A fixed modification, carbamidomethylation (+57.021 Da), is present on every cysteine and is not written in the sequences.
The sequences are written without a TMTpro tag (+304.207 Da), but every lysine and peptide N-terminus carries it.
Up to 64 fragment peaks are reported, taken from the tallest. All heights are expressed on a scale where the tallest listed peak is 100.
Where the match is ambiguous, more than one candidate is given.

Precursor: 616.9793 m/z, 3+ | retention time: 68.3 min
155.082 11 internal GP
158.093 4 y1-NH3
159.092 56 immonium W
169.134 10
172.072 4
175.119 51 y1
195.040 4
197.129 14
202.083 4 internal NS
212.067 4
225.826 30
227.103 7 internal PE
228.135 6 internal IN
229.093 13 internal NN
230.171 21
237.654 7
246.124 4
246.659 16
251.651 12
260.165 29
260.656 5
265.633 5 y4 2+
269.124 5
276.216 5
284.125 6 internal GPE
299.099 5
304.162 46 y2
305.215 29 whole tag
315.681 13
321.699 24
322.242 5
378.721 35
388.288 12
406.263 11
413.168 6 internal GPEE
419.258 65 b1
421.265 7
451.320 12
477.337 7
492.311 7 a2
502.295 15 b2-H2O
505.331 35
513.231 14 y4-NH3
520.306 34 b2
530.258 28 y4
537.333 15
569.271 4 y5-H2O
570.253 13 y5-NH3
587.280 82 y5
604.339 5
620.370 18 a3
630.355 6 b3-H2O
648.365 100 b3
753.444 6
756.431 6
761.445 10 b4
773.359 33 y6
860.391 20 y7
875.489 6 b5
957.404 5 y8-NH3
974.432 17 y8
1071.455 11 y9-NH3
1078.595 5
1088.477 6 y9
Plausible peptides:
1) NTQINNSWGPEER [99%]
Mods: only the fixed ones
Monoisotopic mass: 1847.9087 Da
Error: +4.0 ppm
Share of listed intensity explained: 66%
Cleavages seen: 11 of 12
Observed mass: 1847.916 Da
Stretches of unproven order: P10-E11

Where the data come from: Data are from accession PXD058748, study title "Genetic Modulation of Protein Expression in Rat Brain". The sample analysed here came from Rattus norvegicus. Sample conditions: material: whole brain. The proteins were cleaved with trypsin. Instrument = Orbitrap Fusion; fragmentation = HCD.